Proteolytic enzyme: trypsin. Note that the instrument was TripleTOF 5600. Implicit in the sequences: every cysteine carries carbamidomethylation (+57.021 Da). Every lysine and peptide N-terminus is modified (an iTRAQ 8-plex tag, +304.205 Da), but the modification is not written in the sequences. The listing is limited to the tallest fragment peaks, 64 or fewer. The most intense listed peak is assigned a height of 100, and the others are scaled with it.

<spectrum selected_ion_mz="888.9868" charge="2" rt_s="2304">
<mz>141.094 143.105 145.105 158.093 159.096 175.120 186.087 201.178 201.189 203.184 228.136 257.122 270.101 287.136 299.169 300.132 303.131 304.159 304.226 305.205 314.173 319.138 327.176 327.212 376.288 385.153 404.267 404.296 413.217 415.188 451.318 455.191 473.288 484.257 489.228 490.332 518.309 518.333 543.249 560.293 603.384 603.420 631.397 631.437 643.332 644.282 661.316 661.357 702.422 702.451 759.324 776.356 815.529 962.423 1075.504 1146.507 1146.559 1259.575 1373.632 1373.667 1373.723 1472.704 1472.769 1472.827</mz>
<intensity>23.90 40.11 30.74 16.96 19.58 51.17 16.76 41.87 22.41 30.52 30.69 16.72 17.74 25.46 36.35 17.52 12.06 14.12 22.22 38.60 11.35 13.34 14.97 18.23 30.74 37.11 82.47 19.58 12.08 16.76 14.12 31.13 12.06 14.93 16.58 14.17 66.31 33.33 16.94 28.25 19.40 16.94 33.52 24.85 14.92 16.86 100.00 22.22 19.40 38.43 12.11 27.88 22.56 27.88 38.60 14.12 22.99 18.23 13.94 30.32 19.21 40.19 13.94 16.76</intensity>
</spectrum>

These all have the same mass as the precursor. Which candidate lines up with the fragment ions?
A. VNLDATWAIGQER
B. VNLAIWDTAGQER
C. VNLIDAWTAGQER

B, peptide VNLAIWDTAGQER. Matched ions (b and y): 6 for A, 12 for B and 7 for C.

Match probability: 99%
Explained peaks:
* 661.316 = y6
* 175.120 = y1
* 1075.504 = y9
* 702.451 = b4
* 299.169 = int(NLA)
* 631.397 = b3
* 518.333 = b2
* 376.288 = a1
* 1373.667 = y12
* 776.356 = y7
* 962.423 = y8
* 287.136 = y2-NH3
* 1146.559 = y10
* 815.529 = b5
* 158.093 = y1-NH3
* 543.249 = y5-NH3
* 603.420 = a3
* 415.188 = y3-NH3
* 257.122 = int(AGQ)
* 490.332 = a2
* 304.159 = y2
* 759.324 = y7-NH3